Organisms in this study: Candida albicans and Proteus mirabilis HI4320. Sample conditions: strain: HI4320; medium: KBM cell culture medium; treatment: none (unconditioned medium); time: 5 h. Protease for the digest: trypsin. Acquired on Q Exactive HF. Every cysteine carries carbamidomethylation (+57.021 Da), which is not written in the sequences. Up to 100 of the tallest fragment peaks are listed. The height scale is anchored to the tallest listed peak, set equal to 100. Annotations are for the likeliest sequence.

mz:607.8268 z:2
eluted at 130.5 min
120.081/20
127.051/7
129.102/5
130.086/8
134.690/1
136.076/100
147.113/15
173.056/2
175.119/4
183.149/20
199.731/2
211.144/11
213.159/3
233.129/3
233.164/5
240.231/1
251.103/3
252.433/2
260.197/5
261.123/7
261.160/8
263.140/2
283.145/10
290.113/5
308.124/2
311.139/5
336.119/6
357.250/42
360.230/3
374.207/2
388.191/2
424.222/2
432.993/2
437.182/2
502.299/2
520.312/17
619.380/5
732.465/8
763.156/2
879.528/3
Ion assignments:
  147.113 y1
  260.197 y2
  357.250 y3
  520.312 y4
  619.380 y5
  732.465 y6
  879.528 y7
  173.056 b2
  336.119 b3
  129.102 y1-H2O
  130.086 y1-NH3
  502.299 y4-H2O
  308.124 a3
  183.149 int(PI-CO)
  211.144 int(PI)
  213.159 int(LV)
  233.129 int(YP-CO)
  233.164 int(FL-CO)
  261.123 int(YP)
  261.160 int(FL)
  263.140 int(VY)
  283.145 int(YF-CO)
  311.139 int(YF)
  360.230 int(FLV)
  374.207 int(YPI)
  424.222 int(YFL)
  120.081 immonium F
  136.076 immonium Y
Best candidate: GDYFLVYPIK - confident, 99%
Modified residues: none; Precursor error: +0.6 ppm; Explained intensity: 91%; Bond coverage: 8 of 9; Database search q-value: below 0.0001; Residues whose order the peaks leave open: G1-D2